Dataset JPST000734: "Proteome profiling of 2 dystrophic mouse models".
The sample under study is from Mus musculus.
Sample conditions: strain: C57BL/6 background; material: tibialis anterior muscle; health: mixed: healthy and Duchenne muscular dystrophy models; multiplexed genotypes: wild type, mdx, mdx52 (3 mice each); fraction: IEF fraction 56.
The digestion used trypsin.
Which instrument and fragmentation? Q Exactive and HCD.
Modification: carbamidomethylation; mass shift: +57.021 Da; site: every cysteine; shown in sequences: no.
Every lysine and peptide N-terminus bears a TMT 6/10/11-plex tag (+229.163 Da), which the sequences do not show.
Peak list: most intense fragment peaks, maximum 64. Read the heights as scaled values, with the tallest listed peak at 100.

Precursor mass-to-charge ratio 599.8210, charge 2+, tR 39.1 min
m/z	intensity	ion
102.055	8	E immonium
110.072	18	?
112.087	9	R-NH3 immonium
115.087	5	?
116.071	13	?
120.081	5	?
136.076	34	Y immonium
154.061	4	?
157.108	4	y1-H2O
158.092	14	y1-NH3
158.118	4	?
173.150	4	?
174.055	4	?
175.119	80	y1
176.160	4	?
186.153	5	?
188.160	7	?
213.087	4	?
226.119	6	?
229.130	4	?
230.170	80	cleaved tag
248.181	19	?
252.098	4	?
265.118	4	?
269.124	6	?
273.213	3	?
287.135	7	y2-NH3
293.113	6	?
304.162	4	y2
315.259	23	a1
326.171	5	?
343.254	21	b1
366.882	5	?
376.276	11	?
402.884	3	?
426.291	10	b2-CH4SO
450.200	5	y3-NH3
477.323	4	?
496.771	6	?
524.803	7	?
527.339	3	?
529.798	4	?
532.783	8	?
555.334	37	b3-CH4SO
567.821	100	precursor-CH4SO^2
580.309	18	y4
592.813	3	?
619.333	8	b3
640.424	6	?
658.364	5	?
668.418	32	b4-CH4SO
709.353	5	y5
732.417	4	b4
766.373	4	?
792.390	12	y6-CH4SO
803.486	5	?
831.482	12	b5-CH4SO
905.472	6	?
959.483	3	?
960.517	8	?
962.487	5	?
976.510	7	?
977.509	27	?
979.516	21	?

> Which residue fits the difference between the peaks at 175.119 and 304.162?
The step is 129.043; glutamate (E) has residue mass 129.043 and matches it.

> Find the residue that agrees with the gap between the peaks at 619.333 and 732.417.
For a gap of 113.084, the match is leucine or isoleucine (L/I), with residue mass 113.084.

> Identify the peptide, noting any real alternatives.
LM[+15.9949]ELYER
Match probability: 99%
Close rivals: none found

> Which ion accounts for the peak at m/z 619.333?
The peak at m/z 619.333 comes from b3, that is, the first 3 residues (LME), charge 1+.

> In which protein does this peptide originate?
ATP-binding cassette sub-family F member 2 (Abcf2, Q99LE6), residues 194 to 200.

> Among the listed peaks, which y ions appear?
y1, y2, y4 and y5.